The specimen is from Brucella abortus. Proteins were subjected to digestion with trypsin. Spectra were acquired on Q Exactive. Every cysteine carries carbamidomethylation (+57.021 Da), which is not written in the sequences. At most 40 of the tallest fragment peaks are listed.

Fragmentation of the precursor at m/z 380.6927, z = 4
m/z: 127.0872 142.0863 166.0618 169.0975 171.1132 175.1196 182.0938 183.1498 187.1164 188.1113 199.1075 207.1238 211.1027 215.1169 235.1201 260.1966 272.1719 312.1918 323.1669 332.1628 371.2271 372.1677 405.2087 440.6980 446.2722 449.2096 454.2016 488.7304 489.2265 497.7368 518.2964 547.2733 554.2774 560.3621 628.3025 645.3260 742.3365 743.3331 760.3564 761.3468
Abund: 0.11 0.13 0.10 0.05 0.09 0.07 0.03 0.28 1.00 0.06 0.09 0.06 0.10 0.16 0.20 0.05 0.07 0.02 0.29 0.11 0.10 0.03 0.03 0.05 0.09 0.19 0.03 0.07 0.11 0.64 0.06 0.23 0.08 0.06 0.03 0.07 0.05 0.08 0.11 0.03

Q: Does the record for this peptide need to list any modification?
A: Yes, specifically deamidation on N8.

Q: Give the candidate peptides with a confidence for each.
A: DVTPIPHN(deam)GCRPR (confidence 99%)

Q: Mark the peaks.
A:
y1	175.1196
y2	272.1719
int. TPI	312.1918
y5++	323.1669
y8+++	332.1628
y6-NH3++	372.1677
y7-NH3++	440.6980
y7++	449.2096
y8-NH3++	489.2265
y8++	497.7368
y9++	554.2774
y5-NH3	628.3025
y5	645.3260
y6-NH3	743.3331
y6	760.3564